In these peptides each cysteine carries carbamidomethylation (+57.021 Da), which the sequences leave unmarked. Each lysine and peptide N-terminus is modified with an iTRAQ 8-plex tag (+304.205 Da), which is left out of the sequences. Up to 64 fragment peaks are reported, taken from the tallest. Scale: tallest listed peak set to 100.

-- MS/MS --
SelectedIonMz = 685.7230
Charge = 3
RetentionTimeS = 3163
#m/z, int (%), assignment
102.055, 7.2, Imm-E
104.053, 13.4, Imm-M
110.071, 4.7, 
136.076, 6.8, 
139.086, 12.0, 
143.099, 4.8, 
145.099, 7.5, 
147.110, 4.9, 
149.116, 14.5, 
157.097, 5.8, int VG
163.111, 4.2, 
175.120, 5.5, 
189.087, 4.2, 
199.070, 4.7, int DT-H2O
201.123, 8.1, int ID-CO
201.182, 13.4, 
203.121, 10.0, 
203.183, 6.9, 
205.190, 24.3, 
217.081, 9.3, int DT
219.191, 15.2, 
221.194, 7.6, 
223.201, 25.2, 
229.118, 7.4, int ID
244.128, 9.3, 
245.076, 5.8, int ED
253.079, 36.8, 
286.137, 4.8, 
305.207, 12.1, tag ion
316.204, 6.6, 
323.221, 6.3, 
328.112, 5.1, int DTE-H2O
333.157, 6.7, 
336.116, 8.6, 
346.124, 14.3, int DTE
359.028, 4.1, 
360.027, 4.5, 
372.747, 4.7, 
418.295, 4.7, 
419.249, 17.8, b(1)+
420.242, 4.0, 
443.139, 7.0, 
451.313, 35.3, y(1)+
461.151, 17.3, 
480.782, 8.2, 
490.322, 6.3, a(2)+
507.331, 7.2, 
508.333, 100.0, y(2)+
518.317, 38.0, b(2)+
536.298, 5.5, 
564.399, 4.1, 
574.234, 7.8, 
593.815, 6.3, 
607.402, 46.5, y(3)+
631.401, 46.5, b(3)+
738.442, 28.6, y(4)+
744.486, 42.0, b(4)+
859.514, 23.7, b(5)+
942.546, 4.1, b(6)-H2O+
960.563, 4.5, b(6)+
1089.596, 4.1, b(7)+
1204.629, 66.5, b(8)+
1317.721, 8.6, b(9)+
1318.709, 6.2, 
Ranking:
1. NVLIDTEDIMVGK 99%
Mods: only the fixed ones
Chemical formula: C76[13C]14H155N21[15N]2O28S
Calculated mass: 2054.1543 Da
Precursor error: -3.5 ppm
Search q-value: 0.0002
Protein match: VCBS repeat-containing protein (C7M84_000906, A0A423TV85)
Residues: 399-411
Organism: Penaeus vannamei
Neutral mass: 2054.147 Da
Order taken from the database: none

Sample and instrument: The sample material stems from Penaeus vannamei. Conditions of this sample: material: hepatopancreas; treatment: white spot syndrome virus infection; time: 12 h post infection. The proteins were cleaved with trypsin. Data acquired on Q Exactive HF.